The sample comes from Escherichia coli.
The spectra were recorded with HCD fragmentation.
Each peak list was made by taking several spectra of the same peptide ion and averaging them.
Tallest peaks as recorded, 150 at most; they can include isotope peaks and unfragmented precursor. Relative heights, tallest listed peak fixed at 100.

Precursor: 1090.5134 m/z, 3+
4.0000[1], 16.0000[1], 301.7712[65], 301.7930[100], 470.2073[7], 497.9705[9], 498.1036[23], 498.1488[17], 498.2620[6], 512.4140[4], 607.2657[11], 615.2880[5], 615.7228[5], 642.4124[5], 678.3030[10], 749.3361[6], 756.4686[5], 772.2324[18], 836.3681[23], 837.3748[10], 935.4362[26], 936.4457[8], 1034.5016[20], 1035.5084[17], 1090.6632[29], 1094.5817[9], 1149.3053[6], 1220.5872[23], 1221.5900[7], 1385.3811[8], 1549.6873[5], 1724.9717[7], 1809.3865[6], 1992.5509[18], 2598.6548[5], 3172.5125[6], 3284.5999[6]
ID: QVSLNSGYHFC(+57.02)GGSLINSQWVVSAAHC(+57.02)YK (0.90)
Formula: C144H213N41O43S2
Calculated mass: 3268.5182 Da
Cleavages seen: 9 of 28
Stretches of unproven order: Q1-I16, N17-Q19, C27-K29
Peak assignments:
- y8, 935.44
- y7, 836.37
- y10, 1220.59
- y9, 1034.50
- y9 isotope, 1035.51
- y4, 607.27
- y7 isotope, 837.37
- y5, 678.30
- y8 isotope, 936.45
- y10 isotope, 1221.59
- y3, 470.21
- y6, 749.34
- y13, 1549.69